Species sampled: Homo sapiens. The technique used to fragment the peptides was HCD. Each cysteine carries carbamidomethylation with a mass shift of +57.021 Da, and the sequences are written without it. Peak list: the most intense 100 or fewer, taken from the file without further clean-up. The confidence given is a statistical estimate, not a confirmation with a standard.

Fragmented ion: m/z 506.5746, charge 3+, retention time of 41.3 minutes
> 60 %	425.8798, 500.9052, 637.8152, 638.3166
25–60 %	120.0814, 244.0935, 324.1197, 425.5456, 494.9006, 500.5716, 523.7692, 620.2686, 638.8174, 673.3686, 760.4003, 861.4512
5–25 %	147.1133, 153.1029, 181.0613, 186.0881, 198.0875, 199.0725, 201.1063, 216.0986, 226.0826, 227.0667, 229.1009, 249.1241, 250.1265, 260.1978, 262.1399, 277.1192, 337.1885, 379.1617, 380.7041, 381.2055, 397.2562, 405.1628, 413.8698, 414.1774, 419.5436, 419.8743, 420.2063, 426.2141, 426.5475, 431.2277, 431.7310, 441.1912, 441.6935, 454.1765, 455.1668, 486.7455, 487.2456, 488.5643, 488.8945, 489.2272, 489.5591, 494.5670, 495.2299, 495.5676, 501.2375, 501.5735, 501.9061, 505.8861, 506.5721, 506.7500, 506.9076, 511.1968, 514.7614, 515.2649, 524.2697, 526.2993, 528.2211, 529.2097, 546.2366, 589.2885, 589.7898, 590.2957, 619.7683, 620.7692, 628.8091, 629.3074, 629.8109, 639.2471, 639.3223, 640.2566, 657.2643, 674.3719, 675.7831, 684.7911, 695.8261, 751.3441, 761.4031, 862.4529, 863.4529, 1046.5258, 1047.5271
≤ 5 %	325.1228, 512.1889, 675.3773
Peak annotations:
- 147.1133: y1 +K
- 260.1978: y2 +L
- 397.2562: y3 +H
- 526.2993: y4 +E
- 673.3686: y5 +F
- 337.1885: y5^2
- 760.4003: y6 +S
- 380.7041: y6^2
- 861.4512: y7 +T
- 431.2277: y7^2
- 1046.5258: y9 +GQ
- 523.7692: y9^2
- 589.2885: y10^2 +M
- 637.8152: y11^2 +P
- 425.5456: y11^3
- 244.0935: b2 +QD
- 529.2097: b5 +PMG
- 657.2643: b6 +Q
- 486.7455: y8-NH3^2
- 514.7614: y9-H2O^2
- 628.8091: y11-H2O^2
- 629.3074: y11-NH3^2
- 226.0826: b2-H2O
- 227.0667: b2-NH3
- 324.1197: b3-NH3
- 454.1765: b4-H2O
- 511.1968: b5-H2O
- 216.0986: a2
- 500.5716: precursor-H2O^3
- 506.5721: precursor^3
- 186.0881: int. GQ
- 201.1063: int. PM-CO
- 229.1009: int. PM
- 249.1241: int. FE-CO
- 277.1192: int. FE
- 414.1774: int. FEH
- 120.0814: immonium F
- 325.1228: b3-NH3 M+1
- 381.2055: y6^2 M+1
- 425.8798: y11^3 M+1
- 426.2141: y11^3 M+2
- 426.5475: y11^3 M+3
- 431.7310: y7^2 M+1
- 487.2456: y8-NH3^2 M+1
- 506.9076: precursor^3 M+1
- 524.2697: y9^2 M+1
- 589.7898: y10^2 M+1
- 590.2957: y10^2 M+2
- 629.8109: y11-NH3^2 M+1
- 638.3166: y11^2 M+1
- 638.8174: y11^2 M+2
- 639.3223: y11^2 M+3
- 674.3719: y5 M+1
- 675.3773: y5 M+2
- 761.4031: y6 M+1
- 862.4529: y7 M+1
- 863.4529: y7 M+2
- 1047.5271: y9 M+1
Peptide candidates:
1) QDPMGQTSFEHLK, probability 99%
Mods: none | Chemical formula: C65H100N18O22S | Backbone bonds with an ion: 11 of 12 | From protein: Putative protein-lysine deacylase ABHD14B (ABHD14B, Q96IU4) | Species: Homo sapiens | Order not fixed by the main ion series: Q1-D2